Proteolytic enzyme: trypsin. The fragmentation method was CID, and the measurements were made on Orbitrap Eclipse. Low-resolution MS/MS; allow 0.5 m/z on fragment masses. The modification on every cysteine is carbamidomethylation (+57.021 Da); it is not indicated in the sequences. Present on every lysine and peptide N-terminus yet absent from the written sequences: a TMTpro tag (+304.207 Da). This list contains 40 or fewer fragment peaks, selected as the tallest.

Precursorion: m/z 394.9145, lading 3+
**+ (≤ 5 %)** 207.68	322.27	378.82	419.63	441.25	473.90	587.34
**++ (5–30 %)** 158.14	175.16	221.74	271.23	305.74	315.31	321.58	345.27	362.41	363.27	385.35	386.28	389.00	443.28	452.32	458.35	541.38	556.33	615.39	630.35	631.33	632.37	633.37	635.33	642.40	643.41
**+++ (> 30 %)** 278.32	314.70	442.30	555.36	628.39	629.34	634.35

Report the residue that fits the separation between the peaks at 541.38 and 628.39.
Spacing 87.01 -> serine (S), residue mass 87.03.

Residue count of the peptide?
It contains 8 residues.

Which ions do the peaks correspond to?
y1 +R (175.16), y3 +IG (345.27), y4 +L (458.35), y5 +P (555.36), y5++ (278.32), y6 +S (642.40), y6++ (321.58), b1 +H (442.30), b1++ (221.74), b2 +V (541.38), b2++ (271.23), b3 +S (628.39), b3++ (314.70), b4++ +P (363.27), y1-NH3 (158.14), y7-H2O++ (362.41), precursor-H2O+++ (389.00), b1 isotope (443.28), y5 isotope (556.33), y6 isotope (643.41)

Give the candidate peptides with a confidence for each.
HVSPLIGR, probability 99%